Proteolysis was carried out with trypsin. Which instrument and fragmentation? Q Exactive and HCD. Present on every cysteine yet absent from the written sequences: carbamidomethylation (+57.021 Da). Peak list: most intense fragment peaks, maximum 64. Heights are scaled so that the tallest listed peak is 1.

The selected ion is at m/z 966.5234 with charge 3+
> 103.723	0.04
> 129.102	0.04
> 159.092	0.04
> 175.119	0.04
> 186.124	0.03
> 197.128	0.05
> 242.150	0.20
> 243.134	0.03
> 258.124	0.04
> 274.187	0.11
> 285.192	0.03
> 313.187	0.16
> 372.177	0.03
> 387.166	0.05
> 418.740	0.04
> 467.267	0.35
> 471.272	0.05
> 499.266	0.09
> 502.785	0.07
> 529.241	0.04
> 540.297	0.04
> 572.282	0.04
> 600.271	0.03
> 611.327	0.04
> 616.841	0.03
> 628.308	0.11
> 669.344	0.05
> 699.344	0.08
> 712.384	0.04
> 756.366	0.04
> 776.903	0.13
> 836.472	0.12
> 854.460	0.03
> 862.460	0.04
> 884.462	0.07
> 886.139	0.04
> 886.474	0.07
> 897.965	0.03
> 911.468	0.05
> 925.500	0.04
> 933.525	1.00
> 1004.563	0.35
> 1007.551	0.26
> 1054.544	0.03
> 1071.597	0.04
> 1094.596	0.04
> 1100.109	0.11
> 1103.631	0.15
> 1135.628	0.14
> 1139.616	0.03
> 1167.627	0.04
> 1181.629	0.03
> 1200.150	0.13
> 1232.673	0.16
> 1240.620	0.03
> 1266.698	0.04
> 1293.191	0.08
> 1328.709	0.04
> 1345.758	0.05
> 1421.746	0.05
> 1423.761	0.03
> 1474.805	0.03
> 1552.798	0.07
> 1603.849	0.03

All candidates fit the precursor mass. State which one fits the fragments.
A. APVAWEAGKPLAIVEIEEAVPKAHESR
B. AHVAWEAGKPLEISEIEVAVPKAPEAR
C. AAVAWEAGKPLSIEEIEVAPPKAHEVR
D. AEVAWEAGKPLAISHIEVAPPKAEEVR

Answer: C, AAVAWEAGKPLSIEEIEVAPPKAHEVR.

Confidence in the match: firm
Peak identities: 175.119 = y1; 274.187 = y2; 611.327 = y5; 836.472 = y7; 418.740 = y7(2+); 933.525 = y8; 467.267 = y8(2+); 1004.563 = y9; 502.785 = y9(2+); 1103.631 = y10; 1232.673 = y11; 616.841 = y11(2+); 1345.758 = y12; 1474.805 = y13; 1603.849 = y14; 1007.551 = y18(2+); 1071.597 = y19(2+); 1100.109 = y20(2+); 1135.628 = y21(2+); 1200.150 = y22(2+); 1293.191 = y23(2+); 1328.709 = y24(2+); 886.139 = y24(3+); 242.150 = b3; 313.187 = b4; 499.266 = b5; 628.308 = b6; 699.344 = b7; 756.366 = b8; 884.462 = b9; 1094.596 = b11; 1181.629 = b12; 1423.761 = b14; 712.384 = b14(2+); 1552.798 = b15; 776.903 = b15(2+); 897.965 = b17(2+); 285.192 = a4; 471.272 = a5; 186.124 = internal-GK; 243.134 = internal-IE; 258.124 = internal-AW; 372.177 = internal-IEE; 387.166 = internal-AWE; 669.344 = internal-PLSIEE; 159.092 = W immonium; 886.474 = y24(3+) iso1